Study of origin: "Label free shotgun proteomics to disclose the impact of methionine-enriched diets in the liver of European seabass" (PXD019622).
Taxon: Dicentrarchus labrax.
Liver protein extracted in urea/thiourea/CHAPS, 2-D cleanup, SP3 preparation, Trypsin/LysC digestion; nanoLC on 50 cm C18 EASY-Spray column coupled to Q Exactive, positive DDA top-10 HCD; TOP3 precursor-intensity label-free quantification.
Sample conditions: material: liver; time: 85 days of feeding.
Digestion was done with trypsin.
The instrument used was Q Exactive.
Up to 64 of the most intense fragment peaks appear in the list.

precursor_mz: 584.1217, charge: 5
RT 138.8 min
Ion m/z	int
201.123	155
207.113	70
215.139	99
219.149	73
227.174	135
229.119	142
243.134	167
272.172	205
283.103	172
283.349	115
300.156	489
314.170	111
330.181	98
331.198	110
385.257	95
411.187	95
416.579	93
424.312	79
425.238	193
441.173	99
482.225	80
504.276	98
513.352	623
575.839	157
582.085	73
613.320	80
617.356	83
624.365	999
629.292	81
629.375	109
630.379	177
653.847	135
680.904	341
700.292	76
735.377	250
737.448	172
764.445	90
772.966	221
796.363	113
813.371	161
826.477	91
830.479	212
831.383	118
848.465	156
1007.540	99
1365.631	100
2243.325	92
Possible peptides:
- EGNASGTTLLEALDAILPPARPTDKPLR - 90%
Modifications: none
Chemical formula: C127H214N36O42
Calculated mass: 2915.5716 Da
Precursor error: +0.2 ppm
Share of listed intensity explained: 63%
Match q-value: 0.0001
Order not shown by the fragments: E1-L9, L10-L13, P19-R21, P22-D24, P26-R28
What each peak is: y11^2+ = 624.365; y4 = 513.352; internal ALD = 300.156; y12^2+ = 680.904; y14^2+ = 772.966; y15^2+ = 830.479; b3-H2O = 283.103; y13^2+ = 737.448; internal LE = 243.134; b9-H2O = 813.371; y10^2+ = 575.839; internal LD-CO = 201.123; internal LD = 229.119; internal LL = 227.174; b9 = 831.383; internal LEA = 314.170; b5-H2O = 441.173; internal TL = 215.139; y3 = 385.257; y11^3+ = 416.579; y7 = 826.477; b8-H2O = 700.292